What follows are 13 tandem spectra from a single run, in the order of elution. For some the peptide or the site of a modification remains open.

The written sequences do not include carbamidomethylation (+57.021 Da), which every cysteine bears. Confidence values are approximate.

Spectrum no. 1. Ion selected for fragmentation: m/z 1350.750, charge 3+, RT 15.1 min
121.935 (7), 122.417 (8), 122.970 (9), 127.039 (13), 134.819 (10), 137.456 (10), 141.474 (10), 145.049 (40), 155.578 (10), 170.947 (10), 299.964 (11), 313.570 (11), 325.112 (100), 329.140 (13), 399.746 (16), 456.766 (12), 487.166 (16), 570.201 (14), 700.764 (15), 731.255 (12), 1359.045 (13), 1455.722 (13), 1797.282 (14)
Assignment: unidentified
Observed mass: 4049.228 Da

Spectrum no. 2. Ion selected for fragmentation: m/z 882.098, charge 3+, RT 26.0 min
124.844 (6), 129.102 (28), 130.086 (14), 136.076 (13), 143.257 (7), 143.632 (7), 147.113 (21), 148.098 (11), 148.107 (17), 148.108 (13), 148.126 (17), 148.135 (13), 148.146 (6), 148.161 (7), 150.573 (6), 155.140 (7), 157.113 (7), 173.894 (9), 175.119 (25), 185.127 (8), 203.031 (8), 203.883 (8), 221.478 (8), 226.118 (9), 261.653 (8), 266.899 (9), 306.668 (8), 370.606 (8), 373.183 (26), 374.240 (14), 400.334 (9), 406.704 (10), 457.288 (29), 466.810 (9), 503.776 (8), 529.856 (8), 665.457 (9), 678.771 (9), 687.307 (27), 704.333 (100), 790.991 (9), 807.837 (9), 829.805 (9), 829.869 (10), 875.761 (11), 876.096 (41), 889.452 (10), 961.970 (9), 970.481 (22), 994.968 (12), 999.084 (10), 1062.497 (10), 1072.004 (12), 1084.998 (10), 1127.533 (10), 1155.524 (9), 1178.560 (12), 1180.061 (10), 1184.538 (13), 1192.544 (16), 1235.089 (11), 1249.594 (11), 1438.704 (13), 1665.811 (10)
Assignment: not identified
Observed mass: 2643.272 Da

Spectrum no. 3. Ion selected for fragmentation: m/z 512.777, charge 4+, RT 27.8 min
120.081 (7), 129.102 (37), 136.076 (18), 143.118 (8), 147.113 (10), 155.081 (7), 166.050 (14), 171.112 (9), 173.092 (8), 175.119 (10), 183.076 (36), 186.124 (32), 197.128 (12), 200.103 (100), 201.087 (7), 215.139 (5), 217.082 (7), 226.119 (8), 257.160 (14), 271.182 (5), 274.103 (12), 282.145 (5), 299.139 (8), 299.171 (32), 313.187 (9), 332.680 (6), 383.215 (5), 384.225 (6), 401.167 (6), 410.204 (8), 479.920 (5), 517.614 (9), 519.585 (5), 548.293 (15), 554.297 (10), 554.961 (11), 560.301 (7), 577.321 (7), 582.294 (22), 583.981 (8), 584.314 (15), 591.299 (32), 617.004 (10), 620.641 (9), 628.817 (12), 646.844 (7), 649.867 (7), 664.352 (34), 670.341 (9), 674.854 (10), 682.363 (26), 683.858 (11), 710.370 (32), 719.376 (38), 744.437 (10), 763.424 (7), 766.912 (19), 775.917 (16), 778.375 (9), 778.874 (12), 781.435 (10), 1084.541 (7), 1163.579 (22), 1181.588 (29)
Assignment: no peptide assigned
Observed mass: 2047.079 Da

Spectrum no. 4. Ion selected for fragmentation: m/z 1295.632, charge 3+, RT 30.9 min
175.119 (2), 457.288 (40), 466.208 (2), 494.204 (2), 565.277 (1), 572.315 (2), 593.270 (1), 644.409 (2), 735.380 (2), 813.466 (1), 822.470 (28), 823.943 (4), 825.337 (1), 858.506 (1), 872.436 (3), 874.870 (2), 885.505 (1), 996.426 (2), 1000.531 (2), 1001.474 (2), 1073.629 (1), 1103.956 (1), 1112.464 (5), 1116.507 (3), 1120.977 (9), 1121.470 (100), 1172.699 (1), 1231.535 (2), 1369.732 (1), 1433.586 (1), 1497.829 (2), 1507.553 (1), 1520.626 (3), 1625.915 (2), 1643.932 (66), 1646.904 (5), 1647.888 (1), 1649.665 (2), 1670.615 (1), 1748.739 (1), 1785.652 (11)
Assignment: no reliable match
Observed mass: 3883.874 Da

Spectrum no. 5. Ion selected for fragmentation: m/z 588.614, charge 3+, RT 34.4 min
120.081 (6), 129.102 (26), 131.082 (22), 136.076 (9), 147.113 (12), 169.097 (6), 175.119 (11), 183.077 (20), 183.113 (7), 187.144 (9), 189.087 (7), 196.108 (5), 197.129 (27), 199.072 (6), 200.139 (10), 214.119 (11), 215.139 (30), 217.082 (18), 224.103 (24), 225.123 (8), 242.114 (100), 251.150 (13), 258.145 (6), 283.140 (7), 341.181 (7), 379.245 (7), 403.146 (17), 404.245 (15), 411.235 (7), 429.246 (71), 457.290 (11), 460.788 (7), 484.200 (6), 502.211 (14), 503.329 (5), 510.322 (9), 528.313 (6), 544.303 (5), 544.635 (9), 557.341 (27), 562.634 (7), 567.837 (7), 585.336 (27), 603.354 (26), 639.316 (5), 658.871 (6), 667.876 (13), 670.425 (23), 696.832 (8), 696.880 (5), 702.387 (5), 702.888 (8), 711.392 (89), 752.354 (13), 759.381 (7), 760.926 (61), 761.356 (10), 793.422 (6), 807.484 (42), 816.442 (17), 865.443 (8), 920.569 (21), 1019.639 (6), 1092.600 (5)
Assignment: no peptide assigned
Observed mass: 1762.820 Da

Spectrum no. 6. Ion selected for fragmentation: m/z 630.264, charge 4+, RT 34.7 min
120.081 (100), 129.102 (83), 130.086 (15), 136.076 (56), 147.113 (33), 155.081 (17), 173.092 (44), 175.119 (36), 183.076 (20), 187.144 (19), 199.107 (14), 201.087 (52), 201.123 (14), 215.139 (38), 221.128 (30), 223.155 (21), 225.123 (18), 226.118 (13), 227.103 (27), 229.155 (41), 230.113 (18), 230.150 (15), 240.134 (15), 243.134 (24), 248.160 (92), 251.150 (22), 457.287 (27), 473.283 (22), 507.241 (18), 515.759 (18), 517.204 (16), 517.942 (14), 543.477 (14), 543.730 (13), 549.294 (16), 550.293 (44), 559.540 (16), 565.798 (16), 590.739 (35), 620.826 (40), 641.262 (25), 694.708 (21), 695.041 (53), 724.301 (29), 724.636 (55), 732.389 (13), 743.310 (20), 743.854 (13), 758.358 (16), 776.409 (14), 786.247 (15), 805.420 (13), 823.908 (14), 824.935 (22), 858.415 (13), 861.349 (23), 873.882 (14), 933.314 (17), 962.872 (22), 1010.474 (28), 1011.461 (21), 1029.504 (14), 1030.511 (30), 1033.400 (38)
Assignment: EAFPEKNGCGFTFGDGCHGSDTK, probability 0.90
Intensity explained: 43%
Bonds covered: 10 of 22
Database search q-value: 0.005
Observed mass: 2517.027 Da
Identified fragments: 120.081: immonium F, 248.160: y2, 129.102: y1-H2O, 724.636: y20^3 isotope, 201.087: b2, 173.092: a2, 1033.400: y10, 590.739: y11^2, 147.113: y1, 724.301: y20^3, 641.262: y12^2, 861.349: y8, 743.310: y14^2, 183.076: b2-H2O, 507.241: y5, 517.204: y10^2, 230.150: y2-H2O, 130.086: y1-NH3, 543.477: y20^4, 543.730: y20^4 isotope

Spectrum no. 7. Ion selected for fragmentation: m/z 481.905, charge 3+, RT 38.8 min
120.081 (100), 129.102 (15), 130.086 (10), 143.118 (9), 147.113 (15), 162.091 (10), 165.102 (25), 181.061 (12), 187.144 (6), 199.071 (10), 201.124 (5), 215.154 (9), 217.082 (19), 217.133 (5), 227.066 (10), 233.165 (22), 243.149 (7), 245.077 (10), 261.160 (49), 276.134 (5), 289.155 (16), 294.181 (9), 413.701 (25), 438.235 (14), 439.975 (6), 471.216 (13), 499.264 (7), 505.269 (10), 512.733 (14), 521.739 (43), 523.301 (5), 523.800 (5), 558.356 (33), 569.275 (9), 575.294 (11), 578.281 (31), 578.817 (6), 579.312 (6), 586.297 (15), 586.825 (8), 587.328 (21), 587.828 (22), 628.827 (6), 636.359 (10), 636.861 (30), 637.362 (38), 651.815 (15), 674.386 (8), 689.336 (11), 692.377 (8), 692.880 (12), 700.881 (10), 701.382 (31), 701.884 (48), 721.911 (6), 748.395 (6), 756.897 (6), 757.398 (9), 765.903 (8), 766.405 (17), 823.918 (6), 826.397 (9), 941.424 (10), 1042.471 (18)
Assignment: no reliable match
Observed mass: 1442.693 Da

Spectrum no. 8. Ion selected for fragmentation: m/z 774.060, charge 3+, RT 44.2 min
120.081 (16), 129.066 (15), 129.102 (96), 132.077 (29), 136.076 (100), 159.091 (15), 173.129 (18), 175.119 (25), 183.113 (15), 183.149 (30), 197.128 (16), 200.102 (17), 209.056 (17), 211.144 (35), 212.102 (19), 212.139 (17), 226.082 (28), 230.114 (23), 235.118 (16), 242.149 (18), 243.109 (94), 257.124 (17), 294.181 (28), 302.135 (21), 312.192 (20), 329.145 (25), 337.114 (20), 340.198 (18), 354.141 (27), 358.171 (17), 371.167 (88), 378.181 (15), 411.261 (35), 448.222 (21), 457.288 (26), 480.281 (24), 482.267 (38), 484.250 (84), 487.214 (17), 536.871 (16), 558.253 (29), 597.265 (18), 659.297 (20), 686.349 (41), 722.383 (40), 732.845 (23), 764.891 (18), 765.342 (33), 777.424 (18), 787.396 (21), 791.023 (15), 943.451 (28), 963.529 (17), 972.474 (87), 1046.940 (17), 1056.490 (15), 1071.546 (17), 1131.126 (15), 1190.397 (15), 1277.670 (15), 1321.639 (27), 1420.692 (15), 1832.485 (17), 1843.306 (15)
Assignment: unassigned
Observed mass: 2319.158 Da

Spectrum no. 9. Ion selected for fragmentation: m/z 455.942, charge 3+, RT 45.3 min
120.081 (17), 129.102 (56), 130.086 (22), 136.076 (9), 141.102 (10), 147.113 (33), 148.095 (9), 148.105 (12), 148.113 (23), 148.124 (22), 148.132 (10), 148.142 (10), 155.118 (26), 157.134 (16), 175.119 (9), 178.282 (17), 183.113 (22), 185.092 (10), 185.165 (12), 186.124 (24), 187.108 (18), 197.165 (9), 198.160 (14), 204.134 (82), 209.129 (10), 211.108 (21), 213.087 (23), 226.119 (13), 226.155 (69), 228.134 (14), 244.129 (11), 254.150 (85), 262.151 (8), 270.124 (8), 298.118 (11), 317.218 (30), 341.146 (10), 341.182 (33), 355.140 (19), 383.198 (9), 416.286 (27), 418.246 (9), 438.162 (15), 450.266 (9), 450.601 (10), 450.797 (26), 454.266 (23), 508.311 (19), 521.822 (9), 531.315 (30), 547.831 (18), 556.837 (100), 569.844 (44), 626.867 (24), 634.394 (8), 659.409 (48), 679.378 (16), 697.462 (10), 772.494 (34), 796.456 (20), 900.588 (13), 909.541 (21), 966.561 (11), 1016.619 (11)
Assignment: not identified
Observed mass: 1364.804 Da

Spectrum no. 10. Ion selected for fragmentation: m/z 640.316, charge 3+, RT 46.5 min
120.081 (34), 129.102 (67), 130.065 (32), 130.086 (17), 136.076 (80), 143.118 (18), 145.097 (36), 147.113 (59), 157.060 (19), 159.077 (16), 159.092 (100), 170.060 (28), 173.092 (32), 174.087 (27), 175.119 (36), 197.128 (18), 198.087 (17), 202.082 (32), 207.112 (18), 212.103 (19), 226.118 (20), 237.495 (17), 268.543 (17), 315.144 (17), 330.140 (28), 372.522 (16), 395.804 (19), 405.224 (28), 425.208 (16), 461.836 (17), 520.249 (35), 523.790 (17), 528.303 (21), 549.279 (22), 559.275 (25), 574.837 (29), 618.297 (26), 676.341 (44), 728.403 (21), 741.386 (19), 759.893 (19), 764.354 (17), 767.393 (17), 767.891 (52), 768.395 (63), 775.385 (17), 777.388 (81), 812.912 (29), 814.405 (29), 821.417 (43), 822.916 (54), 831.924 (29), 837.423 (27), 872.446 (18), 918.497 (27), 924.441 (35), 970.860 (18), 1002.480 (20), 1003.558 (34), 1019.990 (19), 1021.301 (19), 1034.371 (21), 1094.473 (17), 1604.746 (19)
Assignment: no confident match
Observed mass: 1917.926 Da

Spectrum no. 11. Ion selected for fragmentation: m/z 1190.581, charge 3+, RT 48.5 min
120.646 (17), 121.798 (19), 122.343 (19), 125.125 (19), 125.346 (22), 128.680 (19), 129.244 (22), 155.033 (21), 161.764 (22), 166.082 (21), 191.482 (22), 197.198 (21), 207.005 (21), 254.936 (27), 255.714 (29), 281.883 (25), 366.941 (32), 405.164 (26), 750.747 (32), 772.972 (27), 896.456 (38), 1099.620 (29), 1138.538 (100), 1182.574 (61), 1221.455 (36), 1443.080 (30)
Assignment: unidentified
Observed mass: 3568.721 Da

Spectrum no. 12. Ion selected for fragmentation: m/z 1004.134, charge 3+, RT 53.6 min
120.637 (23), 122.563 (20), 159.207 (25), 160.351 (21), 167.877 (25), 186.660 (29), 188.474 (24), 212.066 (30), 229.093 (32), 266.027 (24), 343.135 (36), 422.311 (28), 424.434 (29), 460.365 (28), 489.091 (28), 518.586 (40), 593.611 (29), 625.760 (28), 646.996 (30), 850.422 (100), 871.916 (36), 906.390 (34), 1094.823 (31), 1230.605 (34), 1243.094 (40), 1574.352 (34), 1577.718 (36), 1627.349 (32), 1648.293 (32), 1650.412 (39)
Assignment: NNNWTFNLANDDNKDANAKPSAWSFR, probability 0.60; else something else, probability 0.40
Observed mass: 3009.380 Da
Identified fragments: 850.422: y7, 343.135: b3, 229.093: b2, 212.066: b2-NH3

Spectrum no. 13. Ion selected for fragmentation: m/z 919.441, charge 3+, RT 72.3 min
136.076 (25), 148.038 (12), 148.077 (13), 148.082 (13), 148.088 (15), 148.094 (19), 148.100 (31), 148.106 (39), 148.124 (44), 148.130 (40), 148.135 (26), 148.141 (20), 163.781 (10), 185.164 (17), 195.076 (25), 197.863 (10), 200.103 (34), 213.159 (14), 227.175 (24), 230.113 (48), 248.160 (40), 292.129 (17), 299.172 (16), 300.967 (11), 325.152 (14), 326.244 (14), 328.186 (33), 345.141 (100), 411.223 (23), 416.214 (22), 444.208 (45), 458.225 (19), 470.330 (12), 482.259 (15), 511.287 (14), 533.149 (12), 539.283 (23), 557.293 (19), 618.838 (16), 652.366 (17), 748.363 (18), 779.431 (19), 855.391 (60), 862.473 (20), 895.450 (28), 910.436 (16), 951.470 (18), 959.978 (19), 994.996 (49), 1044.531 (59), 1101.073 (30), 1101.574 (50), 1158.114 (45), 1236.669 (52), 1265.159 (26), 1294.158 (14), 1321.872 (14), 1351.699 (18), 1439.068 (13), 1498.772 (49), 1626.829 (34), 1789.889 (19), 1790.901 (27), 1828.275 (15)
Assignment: unassigned
Observed mass: 2755.301 Da

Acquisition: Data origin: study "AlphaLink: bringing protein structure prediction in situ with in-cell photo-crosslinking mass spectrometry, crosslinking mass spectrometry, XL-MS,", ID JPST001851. Species of origin: Escherichia coli. Escherichia coli K12 cells were grown with the photo-reactive amino acid photo-leucine and UV crosslinked in vivo; the membrane fraction was digested and crosslinked peptides enriched by strong cation exchange and size-exclusion chromatography. The crosslinks serve as distance restraints for AlphaLink, a modified AlphaFold2 that integrates experimental contacts into structure prediction. Photo-leucine labelled E. coli UV-crosslinked in cells; membrane enrichment, SDS-PAGE in-gel trypsin digestion, SCX then SEC fractionation; C18 nanoLC on Orbitrap Fusion Lumos, DDA, decision-tree HCD, Orbitrap MS2. Sample conditions: run type: fraction series; strain: K12; material: cells; treatment: photo-leucine labelling and in-cell UV crosslinking; dose: 0.75 mM photo-leucine; time: 22 h growth; medium: M9 minimal medium with 0.2% glucose; extract: membrane fraction, crosslinked peptides enriched by SCX and SEC; fraction: SCX20_SEC10. Digestion enzyme: trypsin. Tandem mass spectra were obtained on Orbitrap Fusion Lumos.